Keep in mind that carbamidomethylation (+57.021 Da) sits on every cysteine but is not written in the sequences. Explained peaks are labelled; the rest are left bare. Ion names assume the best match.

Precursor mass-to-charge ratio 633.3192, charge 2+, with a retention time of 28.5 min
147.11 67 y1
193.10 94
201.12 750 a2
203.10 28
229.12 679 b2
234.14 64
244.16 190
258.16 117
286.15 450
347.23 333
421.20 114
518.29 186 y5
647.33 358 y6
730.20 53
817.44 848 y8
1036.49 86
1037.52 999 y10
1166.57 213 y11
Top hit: VEGYGLENTGVK (prob. 0.90)
PTMs: none
Calculated mass: 1264.6299 Da
Precursor mass error: -4.8 ppm
Share of listed intensity explained: 73%
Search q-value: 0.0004
Neutral mass: 1264.624 Da
Residues whose order the peaks leave open: G3-Y4, G5-L6, N8-V11

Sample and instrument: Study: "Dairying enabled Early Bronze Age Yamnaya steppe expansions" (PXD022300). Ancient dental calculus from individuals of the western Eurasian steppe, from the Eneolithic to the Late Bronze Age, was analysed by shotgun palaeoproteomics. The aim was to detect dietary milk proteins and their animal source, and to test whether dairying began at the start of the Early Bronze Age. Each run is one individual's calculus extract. Conditions of this sample: organism: Homo sapiens; material: dental calculus (ancient). Proteolysis: trypsin. Instrument for these spectra: Q Exactive HF.